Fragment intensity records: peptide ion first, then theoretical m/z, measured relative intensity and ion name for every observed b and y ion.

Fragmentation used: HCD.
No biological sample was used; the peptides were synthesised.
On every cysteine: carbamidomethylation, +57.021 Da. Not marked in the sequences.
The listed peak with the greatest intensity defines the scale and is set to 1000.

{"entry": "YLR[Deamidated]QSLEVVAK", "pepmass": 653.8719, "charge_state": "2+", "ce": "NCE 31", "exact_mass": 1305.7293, "ms2": {"147.113": [270, "y1"],"218.150": [580, "y2"],"277.155": [820, "b2"],"317.218": [380, "y3"],"416.287": [200, "y4"],"434.240": [210, "b3"],"437.256": [90, "y8(2+)"],"515.798": [100, "y9(2+)"],"545.329": [230, "y5"],"572.340": [30, "y10(2+)"],"658.413": [200, "y6"],"745.445": [990, "y7"],"873.504": [1000, "y8"],"1030.589": [230, "y9"]}}

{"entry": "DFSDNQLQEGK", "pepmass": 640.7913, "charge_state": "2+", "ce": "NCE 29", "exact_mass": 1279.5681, "ms2": {"147.113": [60, "y1"],"204.134": [390, "y2"],"263.103": [560, "b2"],"333.177": [440, "y3"],"350.135": [50, "b3"],"461.235": [300, "y4"],"574.320": [320, "y5"],"702.378": [70, "y6"],"816.421": [280, "y7"],"931.448": [360, "y8"],"1018.480": [1000, "y9"]}}

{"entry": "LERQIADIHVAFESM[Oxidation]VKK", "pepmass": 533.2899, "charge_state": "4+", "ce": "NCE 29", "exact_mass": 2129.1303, "ms2": {"147.113": [150, "y1"],"264.150": [40, "b4(2+)"],"304.675": [370, "y5(2+)"],"374.276": [150, "y3"],"397.878": [330, "y10(3+)"],"399.235": [40, "b3"],"413.725": [140, "b7(2+)"],"416.235": [70, "b11(3+)"],"435.573": [1000, "y11(3+)"],"442.731": [60, "y7(2+)"],"478.250": [190, "y8(2+)"],"508.272": [60, "b13(3+)"],"521.312": [70, "y4"],"527.294": [300, "b4"],"527.784": [340, "y9(2+)"],"538.796": [570, "b9(2+)"],"588.330": [320, "b10(2+)"],"596.313": [280, "y10(2+)"],"608.344": [250, "y5"],"623.849": [470, "b11(2+)"],"630.008": [140, "y16(3+)"],"640.378": [70, "b5"],"652.855": [70, "y11(2+)"],"673.023": [270, "y17(3+)"],"697.383": [360, "b12(2+)"],"710.369": [250, "y12(2+)"],"737.386": [130, "y6"],"745.887": [70, "y13(2+)"],"761.904": [410, "b13(2+)"],"826.442": [940, "b7"],"878.938": [70, "b15(2+)"],"884.455": [60, "y7"],"939.526": [250, "b8"],"955.492": [180, "y8"]}}

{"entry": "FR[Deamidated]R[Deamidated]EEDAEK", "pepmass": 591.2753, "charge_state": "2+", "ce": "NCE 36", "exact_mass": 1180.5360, "ms2": {"147.113": [320, "y1"],"276.155": [180, "y2"],"305.161": [160, "b2"],"347.193": [400, "y3"],"462.219": [310, "y4"],"591.262": [370, "y5"],"720.305": [1000, "y6"],"877.390": [80, "y7"]}}

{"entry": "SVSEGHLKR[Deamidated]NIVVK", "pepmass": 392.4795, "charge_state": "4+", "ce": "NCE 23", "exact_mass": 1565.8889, "ms2": {"147.113": [100, "y1"],"187.108": [170, "b2"],"246.181": [60, "y2"],"345.250": [80, "y3"],"369.905": [10, "y9(3+)"],"388.912": [80, "y10(3+)"],"429.282": [20, "y7(2+)"],"431.926": [30, "y11(3+)"],"458.334": [20, "y4"],"460.937": [1000, "y12(3+)"],"485.824": [40, "y8(2+)"],"493.960": [40, "y13(3+)"],"572.377": [70, "y5"],"582.864": [310, "y10(2+)"],"647.385": [60, "y11(2+)"],"690.902": [80, "y12(2+)"],"729.462": [10, "y6"],"857.557": [10, "y7"]}}

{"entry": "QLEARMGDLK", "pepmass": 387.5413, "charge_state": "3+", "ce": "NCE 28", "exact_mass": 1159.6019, "ms2": {"147.113": [550, "y1"],"242.150": [10, "b2"],"260.197": [1000, "y2"],"360.197": [40, "y6(2+)"],"375.224": [20, "y3"],"393.700": [10, "b7(2+)"],"395.716": [240, "y7(2+)"],"432.245": [60, "y4"],"460.237": [280, "y8(2+)"],"507.755": [70, "b9(2+)"],"516.779": [60, "y9(2+)"],"563.286": [80, "y5"],"790.424": [20, "y7"]}}

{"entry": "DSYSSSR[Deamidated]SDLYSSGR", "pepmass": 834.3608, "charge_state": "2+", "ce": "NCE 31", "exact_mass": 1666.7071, "ms2": {"175.119": [40, "y1"],"203.066": [120, "b2"],"232.140": [90, "y2"],"319.172": [170, "y3"],"366.130": [180, "b3"],"406.204": [560, "y4"],"453.162": [180, "b4"],"521.252": [10, "y9(2+)"],"540.194": [30, "b5"],"569.268": [460, "y5"],"627.226": [20, "b6"],"682.352": [350, "y6"],"733.331": [20, "y13(2+)"],"784.311": [10, "b7"],"797.379": [300, "y7"],"884.411": [1000, "y8"],"1041.496": [110, "y9"],"1128.528": [200, "y10"],"1215.560": [210, "y11"],"1302.592": [180, "y12"]}}

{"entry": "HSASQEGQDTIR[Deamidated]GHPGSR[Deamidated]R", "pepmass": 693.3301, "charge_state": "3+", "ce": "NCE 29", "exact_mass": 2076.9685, "ms2": {"175.119": [130, "y1"],"225.098": [630, "b2"],"287.159": [30, "y5(2+)"],"296.135": [140, "b3"],"355.688": [80, "y6(2+)"],"383.167": [40, "b4"],"384.199": [370, "y7(2+)"],"462.742": [90, "y8(2+)"],"470.691": [50, "b9(2+)"],"476.258": [40, "y4"],"511.226": [100, "b5"],"521.215": [170, "b10(2+)"],"569.807": [40, "y10(2+)"],"573.310": [1000, "y5"],"640.269": [140, "b6"],"684.811": [100, "b13(2+)"],"697.290": [40, "b7"],"710.369": [90, "y6"],"719.861": [110, "y13(2+)"],"753.340": [140, "b14(2+)"],"767.391": [580, "y7"],"784.382": [30, "y14(2+)"],"825.349": [40, "b8"],"891.927": [100, "y16(2+)"],"924.476": [160, "y8"],"927.446": [190, "y17(2+)"],"940.375": [150, "b9"],"970.962": [170, "y18(2+)"],"1041.423": [140, "b10"],"1154.507": [110, "b11"]}}

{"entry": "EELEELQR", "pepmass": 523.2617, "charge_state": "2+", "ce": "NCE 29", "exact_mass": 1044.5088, "ms2": {"175.119": [210, "y1"],"259.092": [410, "b2"],"303.178": [280, "y2"],"372.177": [140, "b3"],"394.219": [150, "y6(2+)"],"416.262": [500, "y3"],"458.740": [10, "y7(2+)"],"501.219": [10, "b4"],"545.304": [940, "y4"],"674.347": [1000, "y5"],"787.431": [720, "y6"],"916.473": [40, "y7"]}}